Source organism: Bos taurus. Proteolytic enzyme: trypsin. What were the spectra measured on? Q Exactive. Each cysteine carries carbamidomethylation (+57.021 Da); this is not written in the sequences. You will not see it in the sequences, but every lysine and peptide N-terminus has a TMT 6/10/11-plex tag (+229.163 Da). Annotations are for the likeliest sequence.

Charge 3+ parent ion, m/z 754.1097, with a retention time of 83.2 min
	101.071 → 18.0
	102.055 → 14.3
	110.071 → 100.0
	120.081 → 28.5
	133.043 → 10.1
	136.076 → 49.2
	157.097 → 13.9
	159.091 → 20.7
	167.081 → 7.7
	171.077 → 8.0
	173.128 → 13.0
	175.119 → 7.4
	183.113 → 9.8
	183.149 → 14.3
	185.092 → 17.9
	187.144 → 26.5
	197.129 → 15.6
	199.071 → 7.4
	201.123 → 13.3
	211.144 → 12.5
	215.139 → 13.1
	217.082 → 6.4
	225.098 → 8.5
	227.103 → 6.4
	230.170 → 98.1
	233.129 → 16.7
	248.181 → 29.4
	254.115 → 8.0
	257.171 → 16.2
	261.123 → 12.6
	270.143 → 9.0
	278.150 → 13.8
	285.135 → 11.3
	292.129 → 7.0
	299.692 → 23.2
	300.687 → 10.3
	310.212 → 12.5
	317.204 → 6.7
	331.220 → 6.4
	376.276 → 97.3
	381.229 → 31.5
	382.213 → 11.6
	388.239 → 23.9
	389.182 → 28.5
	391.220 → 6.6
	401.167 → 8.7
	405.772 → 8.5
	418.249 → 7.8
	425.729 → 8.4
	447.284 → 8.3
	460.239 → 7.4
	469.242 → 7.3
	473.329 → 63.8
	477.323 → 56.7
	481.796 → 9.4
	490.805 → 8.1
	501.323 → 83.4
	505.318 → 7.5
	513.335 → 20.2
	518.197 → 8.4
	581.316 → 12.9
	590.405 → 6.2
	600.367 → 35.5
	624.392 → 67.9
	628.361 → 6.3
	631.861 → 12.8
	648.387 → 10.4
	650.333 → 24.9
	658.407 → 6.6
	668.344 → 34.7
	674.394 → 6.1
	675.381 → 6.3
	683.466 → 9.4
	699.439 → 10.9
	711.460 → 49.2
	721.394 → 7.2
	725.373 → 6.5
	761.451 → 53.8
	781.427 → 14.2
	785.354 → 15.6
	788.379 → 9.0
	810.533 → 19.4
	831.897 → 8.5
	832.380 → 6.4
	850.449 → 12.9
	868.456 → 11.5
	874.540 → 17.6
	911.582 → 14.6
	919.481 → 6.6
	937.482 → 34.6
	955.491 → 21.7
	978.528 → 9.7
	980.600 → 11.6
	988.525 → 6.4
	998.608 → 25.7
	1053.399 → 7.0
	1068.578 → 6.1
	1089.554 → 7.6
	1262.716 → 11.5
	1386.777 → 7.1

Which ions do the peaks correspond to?
imm(H): 110.071
whole tag: 230.170
y(1): 376.276
b(3): 501.323
y(3): 624.392
a(3): 473.329
y(2): 477.323
y(4): 761.451
imm(Y): 136.076
b(5): 711.460
y(4)++: 381.229
imm(F): 120.081
int. PYQ: 389.182
b(8): 998.608
b(2): 388.239
b(6): 810.533
imm(Q): 101.071
int. SP: 185.092
y(5): 874.540
int. PY-CO: 233.129
b(7): 911.582
int. IP-CO: 183.149
int. SP-CO: 157.097
int. VT: 201.123
int. VT-CO: 173.128
y(8)++: 631.861
int. PY: 261.123
int. IP: 211.144
int. PIV: 310.212
b(8)-H2O: 980.600
y(8): 1262.716
int. HF: 285.135
int. VT-H2O: 183.113
a(5): 683.466
int. SP-H2O: 167.081
b(11): 1386.777
int. YQ: 292.129
b(1): 331.220
y(9)++: 675.381

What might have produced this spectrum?
TGIPIVTSPYQIHFTK (confident)